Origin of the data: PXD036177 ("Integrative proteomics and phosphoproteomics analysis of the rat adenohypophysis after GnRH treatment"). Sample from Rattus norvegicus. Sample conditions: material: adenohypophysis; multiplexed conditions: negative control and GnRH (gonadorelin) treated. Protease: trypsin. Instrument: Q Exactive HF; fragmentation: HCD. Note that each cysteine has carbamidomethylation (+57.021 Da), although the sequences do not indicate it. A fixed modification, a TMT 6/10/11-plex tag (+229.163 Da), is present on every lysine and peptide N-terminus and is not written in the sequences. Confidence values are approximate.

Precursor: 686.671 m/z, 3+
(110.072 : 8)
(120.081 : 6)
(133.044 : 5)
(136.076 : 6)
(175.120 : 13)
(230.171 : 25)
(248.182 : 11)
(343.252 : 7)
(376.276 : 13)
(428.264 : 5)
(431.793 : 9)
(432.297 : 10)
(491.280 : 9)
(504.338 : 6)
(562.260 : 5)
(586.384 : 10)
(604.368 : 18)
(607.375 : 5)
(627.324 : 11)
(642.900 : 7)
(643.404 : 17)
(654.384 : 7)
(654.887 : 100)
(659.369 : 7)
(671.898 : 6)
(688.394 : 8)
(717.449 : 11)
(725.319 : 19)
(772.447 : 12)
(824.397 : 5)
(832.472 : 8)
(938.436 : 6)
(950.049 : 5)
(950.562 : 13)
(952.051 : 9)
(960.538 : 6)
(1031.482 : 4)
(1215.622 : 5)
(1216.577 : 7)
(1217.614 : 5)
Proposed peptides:
* NFILDQCNVYN[Deamidated]SGQR 65%
* NFILDQCNVYNSGQ[Deamidated]R 35%
Protein match: Heterogeneous nuclear ribonucleoprotein U-like protein 2 (Hnrnpul2, A6HZV0); Protein's organism: Rattus norvegicus
What each peak is (best match):
120.081  F immonium
133.044  C(cam) immonium
136.076  Y immonium
175.120  y1+
230.171  cleaved tag
491.280  b2+
562.260  y5+
604.368  b3+
717.449  b4+
725.319  y6+
824.397  y7+
832.472  b5+
938.436  y8+
960.538  b6+